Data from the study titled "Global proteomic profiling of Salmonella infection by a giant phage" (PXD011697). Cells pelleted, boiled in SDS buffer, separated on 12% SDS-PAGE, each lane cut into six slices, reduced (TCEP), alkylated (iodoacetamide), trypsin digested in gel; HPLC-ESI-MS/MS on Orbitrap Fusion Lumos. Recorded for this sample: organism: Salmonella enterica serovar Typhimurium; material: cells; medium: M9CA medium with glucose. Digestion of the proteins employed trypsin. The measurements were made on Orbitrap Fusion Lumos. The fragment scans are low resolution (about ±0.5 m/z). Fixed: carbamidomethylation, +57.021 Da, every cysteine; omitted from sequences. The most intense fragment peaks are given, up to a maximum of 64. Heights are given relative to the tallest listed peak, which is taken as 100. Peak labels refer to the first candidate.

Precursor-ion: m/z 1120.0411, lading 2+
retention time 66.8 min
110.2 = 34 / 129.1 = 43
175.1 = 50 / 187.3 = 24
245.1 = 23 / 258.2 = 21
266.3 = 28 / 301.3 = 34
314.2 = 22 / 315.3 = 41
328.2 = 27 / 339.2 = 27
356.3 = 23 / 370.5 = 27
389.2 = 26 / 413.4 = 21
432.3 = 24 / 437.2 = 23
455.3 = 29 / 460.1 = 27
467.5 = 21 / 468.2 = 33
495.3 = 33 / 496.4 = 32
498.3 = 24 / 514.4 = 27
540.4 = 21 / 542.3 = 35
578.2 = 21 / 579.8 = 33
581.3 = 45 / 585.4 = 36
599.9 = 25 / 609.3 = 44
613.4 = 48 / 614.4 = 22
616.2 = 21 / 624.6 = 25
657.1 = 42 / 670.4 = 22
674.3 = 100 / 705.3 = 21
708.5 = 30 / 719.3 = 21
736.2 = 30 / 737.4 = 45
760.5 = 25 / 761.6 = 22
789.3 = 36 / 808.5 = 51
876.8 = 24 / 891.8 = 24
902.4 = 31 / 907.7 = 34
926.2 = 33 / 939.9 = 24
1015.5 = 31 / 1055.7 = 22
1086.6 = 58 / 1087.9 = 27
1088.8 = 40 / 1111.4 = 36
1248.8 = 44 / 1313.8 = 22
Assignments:
y7	674.3
y11	1086.6
b7	808.5
y1	175.1
b6	737.4
a5	581.3
b5	609.3
y8	789.3
p-H2O++	1111.4
imm. H	110.2
y10	1015.5
y9	902.4
b4-NH3	455.3
y4	432.3
b6-H2O	719.3
Call: LTEQHQAVMDAILDGNAEGAR (0.99)
Monoisotopic mass: 2238.0699 Da
Intensity explained: 32%
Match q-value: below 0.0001
Observed mass: 2238.068 Da
Residues the ladder does not order: L1-H5, V8-D10, G15-A17, E18-A20